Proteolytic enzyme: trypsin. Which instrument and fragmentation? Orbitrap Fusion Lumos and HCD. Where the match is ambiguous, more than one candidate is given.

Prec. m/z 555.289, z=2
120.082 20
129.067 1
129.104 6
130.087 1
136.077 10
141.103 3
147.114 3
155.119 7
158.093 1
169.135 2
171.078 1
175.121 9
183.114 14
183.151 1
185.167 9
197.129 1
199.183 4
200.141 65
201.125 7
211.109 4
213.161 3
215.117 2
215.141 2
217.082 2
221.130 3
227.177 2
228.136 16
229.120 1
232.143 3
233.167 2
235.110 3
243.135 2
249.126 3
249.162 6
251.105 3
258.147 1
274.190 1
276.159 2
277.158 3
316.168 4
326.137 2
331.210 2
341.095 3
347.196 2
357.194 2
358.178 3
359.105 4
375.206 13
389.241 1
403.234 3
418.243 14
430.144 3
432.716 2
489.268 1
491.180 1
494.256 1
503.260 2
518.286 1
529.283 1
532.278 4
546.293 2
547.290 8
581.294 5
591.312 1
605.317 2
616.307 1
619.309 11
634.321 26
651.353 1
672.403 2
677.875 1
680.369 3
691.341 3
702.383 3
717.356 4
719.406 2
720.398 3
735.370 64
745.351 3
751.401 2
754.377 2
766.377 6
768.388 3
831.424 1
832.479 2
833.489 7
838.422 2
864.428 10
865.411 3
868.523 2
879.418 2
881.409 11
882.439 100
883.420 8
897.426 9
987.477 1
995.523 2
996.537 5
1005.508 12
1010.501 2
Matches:
  NLFTSESVGR: confident, 99%
Mods: none
Elemental formula: C47H76N14O17
Bond coverage: 9 of 9
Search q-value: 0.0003
Order not shown by the fragments: none
Explained peaks:
120.08	imm F
158.09	y1-NH3
175.12	y1
200.14	a2
211.11	b2-NH3
215.12	y2-NH3
217.08	int SE
221.13	int FT-CO
228.14	b2
232.14	y2
249.13	int FT
331.21	y3
357.19	b3-H2O
358.18	b3-NH3
375.21	b3
418.24	y4
432.72	y8-H2O²⁺
529.28	y5-H2O
547.29	y5
616.31	y6-H2O
634.32	y6
717.36	y7-H2O
735.37	y7
864.43	y8-H2O
865.41	y8-NH3
882.44	y8
995.52	y9